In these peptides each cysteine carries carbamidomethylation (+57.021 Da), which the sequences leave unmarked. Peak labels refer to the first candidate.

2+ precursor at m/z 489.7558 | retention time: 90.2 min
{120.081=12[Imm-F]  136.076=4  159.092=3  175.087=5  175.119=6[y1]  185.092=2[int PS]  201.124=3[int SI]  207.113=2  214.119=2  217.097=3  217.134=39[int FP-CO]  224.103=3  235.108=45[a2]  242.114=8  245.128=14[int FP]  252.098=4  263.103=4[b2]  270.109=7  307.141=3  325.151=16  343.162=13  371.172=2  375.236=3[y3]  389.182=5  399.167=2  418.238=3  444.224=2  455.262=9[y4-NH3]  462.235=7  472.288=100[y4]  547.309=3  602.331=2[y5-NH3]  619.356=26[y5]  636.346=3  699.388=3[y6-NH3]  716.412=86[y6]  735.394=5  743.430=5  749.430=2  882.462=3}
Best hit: DFPFPSIR (0.99)
Modifications: none
Monoisotopic mass: 977.4971 Da
Error: -0.0 ppm
Bonds covered: 5 of 7
Observed mass: 977.497 Da
Order not shown by the fragments: D1-F2, S6-I7

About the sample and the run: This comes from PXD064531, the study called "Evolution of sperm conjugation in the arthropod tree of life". Sample conditions: organism: Cuerna striata; material: spermatostyles (pooled from several males); extract: SDS-PAGE gel slice, in-gel tryptic digest; fraction: gel slice 3. The proteins were cleaved with trypsin. Spectrometer: Orbitrap Fusion Lumos.